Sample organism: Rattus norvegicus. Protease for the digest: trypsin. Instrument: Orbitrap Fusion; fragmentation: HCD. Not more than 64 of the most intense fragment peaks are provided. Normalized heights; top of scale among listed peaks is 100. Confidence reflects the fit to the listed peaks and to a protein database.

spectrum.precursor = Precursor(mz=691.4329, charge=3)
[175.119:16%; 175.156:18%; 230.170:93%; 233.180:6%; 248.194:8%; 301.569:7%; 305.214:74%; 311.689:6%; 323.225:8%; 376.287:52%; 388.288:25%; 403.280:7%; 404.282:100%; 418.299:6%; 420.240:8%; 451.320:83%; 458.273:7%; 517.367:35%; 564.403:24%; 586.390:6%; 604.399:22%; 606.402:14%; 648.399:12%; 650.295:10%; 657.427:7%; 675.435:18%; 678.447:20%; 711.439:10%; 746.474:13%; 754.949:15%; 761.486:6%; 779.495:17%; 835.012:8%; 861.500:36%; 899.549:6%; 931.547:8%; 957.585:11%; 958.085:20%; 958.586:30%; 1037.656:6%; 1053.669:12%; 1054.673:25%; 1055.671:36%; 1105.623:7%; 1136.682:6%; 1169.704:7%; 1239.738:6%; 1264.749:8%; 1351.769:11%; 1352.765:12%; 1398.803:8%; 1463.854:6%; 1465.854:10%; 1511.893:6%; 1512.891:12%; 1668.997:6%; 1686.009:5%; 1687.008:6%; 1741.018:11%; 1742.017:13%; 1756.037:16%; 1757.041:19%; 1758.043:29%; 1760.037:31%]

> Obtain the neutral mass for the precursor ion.
By the relation M = (m/z − 1.00728) × 3, M is 2071.277 Da.

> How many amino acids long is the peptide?
Residues: 11.

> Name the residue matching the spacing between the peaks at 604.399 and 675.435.
The spacing comes out at 71.036. That corresponds to alanine (A), residue mass 71.037.

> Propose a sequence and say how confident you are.
  (+304.21)-VLSAADK(+304.21)TNIK(+304.21) [high]

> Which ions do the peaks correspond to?
305.21 [intact tag]; 376.29 [a1]; 404.28 [b1]; 451.32 [y1]; 517.37 [b2]; 564.40 [y2]; 586.39 [b3-H2O]; 604.40 [b3]; 606.40 [y5++]; 648.40 [K(+304.21)TN internal]; 657.43 [b4-H2O]; 675.44 [b4]; 678.45 [y3]; 746.47 [b5]; 754.95 [b9++]; 761.49 [y4-H2O]; 779.50 [y4]; 835.01 [y10++]; 861.50 [b6]

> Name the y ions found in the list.
y1, y2, y3, y4, y5 and y10.

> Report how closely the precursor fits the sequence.
The computed m/z is 691.4347; the error is therefore -2.6 ppm.